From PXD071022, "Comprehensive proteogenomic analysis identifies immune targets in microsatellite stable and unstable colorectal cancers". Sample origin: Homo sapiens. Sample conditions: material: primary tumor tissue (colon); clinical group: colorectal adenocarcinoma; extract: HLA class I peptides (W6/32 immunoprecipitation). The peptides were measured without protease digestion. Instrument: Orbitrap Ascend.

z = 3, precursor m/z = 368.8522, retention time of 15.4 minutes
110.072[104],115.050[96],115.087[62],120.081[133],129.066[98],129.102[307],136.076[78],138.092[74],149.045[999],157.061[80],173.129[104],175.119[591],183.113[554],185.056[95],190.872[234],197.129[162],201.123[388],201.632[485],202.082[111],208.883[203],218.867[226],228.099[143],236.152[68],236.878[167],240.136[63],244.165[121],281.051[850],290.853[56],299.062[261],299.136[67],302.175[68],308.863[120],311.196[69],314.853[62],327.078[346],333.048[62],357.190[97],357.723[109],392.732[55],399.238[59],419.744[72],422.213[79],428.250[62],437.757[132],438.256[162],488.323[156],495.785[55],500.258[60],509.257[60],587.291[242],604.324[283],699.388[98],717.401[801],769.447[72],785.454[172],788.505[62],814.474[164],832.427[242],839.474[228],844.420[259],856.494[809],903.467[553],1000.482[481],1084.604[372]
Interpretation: SNADISDARR
Est. probability: 99%
Mods: none
Theoretical neutral mass: 1103.5319 Da
Error: +2.6 ppm
Species: Homo sapiens
Residues the ladder does not order: I5-D7, A8-R9
Peak labels: 175.119 is y1; 185.056 is b2-NH3; 201.632 is y3++; 202.082 is b2; 500.258 is y4-NH3; 509.257 is y9++; 587.291 is y5-NH3; 699.388 is y6-H2O; 717.401 is y6; 832.427 is y7; 903.467 is y8; 1000.482 is y9-NH3